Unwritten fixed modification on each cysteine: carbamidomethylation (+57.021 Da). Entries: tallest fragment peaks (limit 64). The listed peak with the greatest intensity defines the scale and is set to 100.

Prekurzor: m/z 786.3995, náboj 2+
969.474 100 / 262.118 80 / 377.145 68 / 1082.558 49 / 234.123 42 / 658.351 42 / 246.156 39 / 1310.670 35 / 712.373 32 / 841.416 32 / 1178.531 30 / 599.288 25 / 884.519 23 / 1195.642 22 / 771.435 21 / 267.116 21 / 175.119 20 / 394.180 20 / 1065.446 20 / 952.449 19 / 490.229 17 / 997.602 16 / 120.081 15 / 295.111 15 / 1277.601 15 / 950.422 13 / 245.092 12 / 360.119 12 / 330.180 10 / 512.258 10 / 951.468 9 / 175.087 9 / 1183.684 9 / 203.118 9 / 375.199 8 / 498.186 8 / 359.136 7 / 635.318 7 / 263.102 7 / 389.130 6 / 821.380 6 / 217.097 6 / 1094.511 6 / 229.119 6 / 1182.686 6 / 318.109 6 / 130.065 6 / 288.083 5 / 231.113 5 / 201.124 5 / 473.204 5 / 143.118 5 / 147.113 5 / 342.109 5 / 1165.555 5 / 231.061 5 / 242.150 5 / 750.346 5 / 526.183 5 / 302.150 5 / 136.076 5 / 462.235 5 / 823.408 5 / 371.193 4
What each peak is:
- 120.081: immonium F
- 175.119: y1
- 201.124: internal LS
- 229.119: internal DL
- 234.123: a2
- 242.150: internal IQ
- 245.092: b2-NH3
- 246.156: y2
- 262.118: b2
- 263.102: internal FD
- 359.136: b3-H2O
- 360.119: b3-NH3
- 371.193: internal IQE
- 375.199: y3
- 377.145: b3
- 462.235: a4
- 473.204: b4-NH3
- 490.229: b4
- 512.258: y4
- 599.288: y5
- 712.373: y6
- 823.408: y7-H2O
- 841.416: y7
- 951.468: y8-H2O
- 952.449: y8-NH3
- 969.474: y8
- 1082.558: y9
- 1195.642: y10
- 1310.670: y11
Likeliest peptide: NFDLIQELSHEAR (confidence 99%)
Modifications: none; Molecular formula: C68H106N20O23; Calculated mass: 1570.7740 Da; Share of listed intensity explained: 65%; Bonds covered: 11 of 12; Organism: Homo sapiens; Precursor neutral mass: 1570.784 Da; Order taken from the database: N1-F2

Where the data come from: Organism(s): Homo sapiens. The sample: clinical group: histologically normal; time: adult; material: heart; extract: basic reversed-phase peptide fractionation; method: basic reversed-phase fractionation, LTQ Orbitrap Elite; fraction: 09. Fragmentation: HCD.